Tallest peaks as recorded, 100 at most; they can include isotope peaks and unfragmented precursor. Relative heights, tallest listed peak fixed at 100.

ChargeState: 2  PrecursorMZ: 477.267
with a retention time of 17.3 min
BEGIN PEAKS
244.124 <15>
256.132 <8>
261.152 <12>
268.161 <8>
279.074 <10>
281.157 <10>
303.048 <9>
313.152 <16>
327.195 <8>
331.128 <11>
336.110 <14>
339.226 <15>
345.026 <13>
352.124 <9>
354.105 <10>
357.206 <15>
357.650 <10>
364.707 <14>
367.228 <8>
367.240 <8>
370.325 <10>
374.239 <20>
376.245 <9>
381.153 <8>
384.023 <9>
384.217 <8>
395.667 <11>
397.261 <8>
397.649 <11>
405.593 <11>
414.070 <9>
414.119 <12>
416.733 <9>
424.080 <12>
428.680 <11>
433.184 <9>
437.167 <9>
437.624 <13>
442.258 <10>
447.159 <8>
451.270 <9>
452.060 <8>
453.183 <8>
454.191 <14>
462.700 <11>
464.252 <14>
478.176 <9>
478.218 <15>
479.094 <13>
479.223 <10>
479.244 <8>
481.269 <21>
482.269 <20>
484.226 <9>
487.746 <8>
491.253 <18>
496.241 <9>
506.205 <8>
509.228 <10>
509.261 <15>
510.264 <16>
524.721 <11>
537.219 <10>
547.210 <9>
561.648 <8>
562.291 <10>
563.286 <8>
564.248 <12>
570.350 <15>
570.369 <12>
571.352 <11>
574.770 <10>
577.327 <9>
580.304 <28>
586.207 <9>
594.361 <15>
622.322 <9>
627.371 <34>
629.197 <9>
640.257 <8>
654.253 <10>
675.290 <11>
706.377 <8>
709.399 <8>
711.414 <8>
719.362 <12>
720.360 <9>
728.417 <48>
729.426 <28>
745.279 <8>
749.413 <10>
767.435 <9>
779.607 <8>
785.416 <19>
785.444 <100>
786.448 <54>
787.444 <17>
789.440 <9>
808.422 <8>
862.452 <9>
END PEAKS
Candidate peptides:
- APGTGPVINK: 99%
PTMs: none | Molecular formula: C42H72N12O13 | Calculated mass: 952.5342 Da | Intensity explained: 33% | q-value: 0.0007 | Cleavage: one end was not made by the enzyme | Order not fixed by the main ion series: A1-P2, P6-V7, N9-K10
Annotation: 261.152 (y2) | 374.239 (y3) | 570.369 (y5) | 627.371 (y6) | 728.417 (y7) | 785.444 (y8) | 580.304 (b7) | 244.124 (y2-17) | 357.206 (y3-17) | 711.414 (y7-17) | 767.435 (y8-18) | 384.217 (y8-18^2) | 562.291 (b7-18) | 789.440 (b9-18) | 367.228 (int GPVI) | 729.426 (y7 isotope) | 786.448 (y8 isotope) | 787.444 (y8 2nd isotope)

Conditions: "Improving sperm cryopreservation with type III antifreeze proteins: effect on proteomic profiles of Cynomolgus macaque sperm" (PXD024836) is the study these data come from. Conditions of this sample: organism: Macaca fascicularis; material: sperm. The peptides come from proteins digested with trypsin. The instrument in this experiment was timsTOF Pro.